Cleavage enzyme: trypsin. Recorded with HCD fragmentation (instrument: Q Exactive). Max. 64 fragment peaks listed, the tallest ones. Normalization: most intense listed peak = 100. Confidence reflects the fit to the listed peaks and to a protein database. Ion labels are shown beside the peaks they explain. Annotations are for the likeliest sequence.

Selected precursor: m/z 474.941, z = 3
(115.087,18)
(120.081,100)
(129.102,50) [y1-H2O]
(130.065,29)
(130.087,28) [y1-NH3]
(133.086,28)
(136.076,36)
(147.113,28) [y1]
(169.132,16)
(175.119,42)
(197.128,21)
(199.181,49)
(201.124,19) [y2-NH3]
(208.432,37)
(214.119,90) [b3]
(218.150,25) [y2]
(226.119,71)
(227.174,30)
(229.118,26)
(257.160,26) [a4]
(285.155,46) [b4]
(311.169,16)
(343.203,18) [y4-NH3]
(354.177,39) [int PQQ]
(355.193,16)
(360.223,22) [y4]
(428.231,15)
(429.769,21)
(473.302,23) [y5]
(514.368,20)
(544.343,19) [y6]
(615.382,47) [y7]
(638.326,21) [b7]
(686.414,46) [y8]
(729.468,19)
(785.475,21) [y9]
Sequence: GGVAPQQVAAAIAAAK (0.99)
Modified residues: none; Formula: C62H107N19O19; Calculated mass: 1421.7991 Da; Matched intensity: 48%; Cleavages seen: 10 of 15; Precursor neutral mass: 1421.801 Da; Stretches of unproven order: G1-V3, P5-Q7